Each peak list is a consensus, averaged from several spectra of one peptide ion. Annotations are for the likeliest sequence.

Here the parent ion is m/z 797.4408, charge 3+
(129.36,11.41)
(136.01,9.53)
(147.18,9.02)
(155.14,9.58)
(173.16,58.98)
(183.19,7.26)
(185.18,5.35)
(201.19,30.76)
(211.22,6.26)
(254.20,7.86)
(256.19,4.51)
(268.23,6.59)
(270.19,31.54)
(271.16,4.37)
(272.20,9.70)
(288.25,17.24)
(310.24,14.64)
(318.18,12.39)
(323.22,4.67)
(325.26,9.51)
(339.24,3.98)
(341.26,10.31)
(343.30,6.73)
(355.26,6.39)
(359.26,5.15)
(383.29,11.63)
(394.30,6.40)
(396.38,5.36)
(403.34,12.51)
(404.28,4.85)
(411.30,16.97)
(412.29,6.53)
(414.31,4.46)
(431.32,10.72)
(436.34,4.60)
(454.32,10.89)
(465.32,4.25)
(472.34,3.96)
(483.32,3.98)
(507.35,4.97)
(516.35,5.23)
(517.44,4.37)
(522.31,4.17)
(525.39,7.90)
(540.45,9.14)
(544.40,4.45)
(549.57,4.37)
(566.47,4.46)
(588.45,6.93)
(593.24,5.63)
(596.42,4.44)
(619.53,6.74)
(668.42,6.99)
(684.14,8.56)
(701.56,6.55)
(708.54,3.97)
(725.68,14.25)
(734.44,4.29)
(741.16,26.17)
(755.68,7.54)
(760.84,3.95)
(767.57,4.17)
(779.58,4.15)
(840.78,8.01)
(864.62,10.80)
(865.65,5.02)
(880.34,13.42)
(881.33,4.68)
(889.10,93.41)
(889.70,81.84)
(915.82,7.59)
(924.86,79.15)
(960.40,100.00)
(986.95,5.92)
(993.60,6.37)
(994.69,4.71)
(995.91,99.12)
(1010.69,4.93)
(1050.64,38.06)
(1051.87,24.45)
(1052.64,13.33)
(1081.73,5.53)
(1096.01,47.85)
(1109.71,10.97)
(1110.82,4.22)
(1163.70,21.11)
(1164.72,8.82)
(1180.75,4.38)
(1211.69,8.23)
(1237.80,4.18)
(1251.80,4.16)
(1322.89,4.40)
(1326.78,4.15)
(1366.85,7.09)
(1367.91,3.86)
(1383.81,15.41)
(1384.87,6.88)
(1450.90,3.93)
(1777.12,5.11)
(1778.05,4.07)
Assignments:
136.01	imm(Y)
147.18	y1
173.16	a2
183.19	b2-18
201.19	b2
270.19	b3-18
272.20	b6^2
288.25	b3
310.24	y2
383.29	b4-18
394.30	y3-17
411.30	y3
412.29	y3 M+1
454.32	b5-18
472.34	b5
522.31	y4-18
525.39	b6-18
540.45	y4
596.42	b7-18
668.42	y5
755.68	y13^2
767.57	y6
840.78	y15^2
889.10	y16^2
924.86	y17^2
960.40	y18^2
995.91	y19^2
1096.01	y21^2
1211.69	y10
1777.12	y16
1778.05	y16 M+1
Possible sequences:
- SLSLAAAPGLAARPFSLVQETYK | secure, 99%
Formula: C109H176N28O32

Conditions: Derived from Zea mays. Fragmentation type: HCD. Expect fragment mass errors of up to 0.5 m/z.